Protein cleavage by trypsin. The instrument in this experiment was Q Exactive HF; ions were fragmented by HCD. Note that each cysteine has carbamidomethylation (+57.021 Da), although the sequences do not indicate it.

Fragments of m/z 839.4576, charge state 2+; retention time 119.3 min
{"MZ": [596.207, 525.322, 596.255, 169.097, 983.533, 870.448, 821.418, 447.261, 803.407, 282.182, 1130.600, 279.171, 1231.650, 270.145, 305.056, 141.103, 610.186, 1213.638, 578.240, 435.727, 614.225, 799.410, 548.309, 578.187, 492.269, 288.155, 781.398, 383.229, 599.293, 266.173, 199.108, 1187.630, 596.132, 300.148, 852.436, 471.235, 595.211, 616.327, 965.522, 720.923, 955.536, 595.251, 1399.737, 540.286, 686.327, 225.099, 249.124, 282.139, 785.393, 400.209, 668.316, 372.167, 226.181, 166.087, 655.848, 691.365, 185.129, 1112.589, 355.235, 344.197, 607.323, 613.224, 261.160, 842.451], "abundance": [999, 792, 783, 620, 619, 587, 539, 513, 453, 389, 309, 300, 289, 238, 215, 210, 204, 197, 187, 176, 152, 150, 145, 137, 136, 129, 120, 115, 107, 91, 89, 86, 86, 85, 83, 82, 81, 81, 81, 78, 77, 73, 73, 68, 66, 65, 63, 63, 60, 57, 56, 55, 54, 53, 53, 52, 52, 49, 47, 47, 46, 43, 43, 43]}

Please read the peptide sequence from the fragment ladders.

Precursor (2+) at m/z 839.4576: neutral mass 1676.901 Da.

y ions: C-terminus first, starting mass water plus a proton (19.018):
y1 166.087: +147.069 = F
y2 279.171: +113.084 = L/I
y4 447.261: +168.090 = a mass that would fit A + P
y5 548.309: +101.048 = T
Gap from the last y ion to MH+: 1129.60 = a stretch of undetermined residues

b series, read from the N-terminus, starting from a proton (1.007):
b2 225.099: +224.092 = a mass that would fit H + S
b3 372.167: +147.068 = F
b4 471.235: +99.068 = V
b5 599.293: +128.058 = Q
b6 686.327: +87.034 = S
b7 799.410: +113.083 = L/I
b8 870.448: +71.038 = A
b9 983.533: +113.085 = L/I
b10 1130.600: +147.067 = F
b11 1231.650: +101.050 = T
b13 1399.737: +168.087 = a mass that would fit A + P
From the last b ion up to MH+ less water: 260.16 = a mass that would fit F + L/I

That gives [224.092]FVQSLALFT[168.087]LF; these steps do not settle the rest. Mass does not tell L from I, so L stands for either.

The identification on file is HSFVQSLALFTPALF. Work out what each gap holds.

224.092 = HS (calculated 224.091)
168.087 = PA (calculated 168.090)
Whole peptide: calculated 1676.893 Da, measured 1676.901.

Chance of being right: 0.99
Marked peaks: 166.087 (y1), 225.099 (b2), 261.160 (y2-H2O), 270.145 (internal TPA), 279.171 (y2), 282.182 (internal PAL), 372.167 (b3), 383.229 (internal TPAL), 400.209 (b7(2+)), 435.727 (b8(2+)), 447.261 (y4), 471.235 (b4), 492.269 (b9(2+)), 548.309 (y5), 599.293 (b5), 607.323 (b11-H2O(2+)), 616.327 (b11(2+)), 655.848 (b12-H2O(2+)), 668.316 (b6-H2O), 686.327 (b6), 691.365 (b13-H2O(2+)), 781.398 (b7-H2O), 799.410 (b7), 842.451 (a8), 852.436 (b8-H2O), 870.448 (b8), 955.536 (a9), 965.522 (b9-H2O), 983.533 (b9), 1112.589 (b10-H2O), 1130.600 (b10), 1213.638 (b11-H2O), 1231.650 (b11), 1399.737 (b13)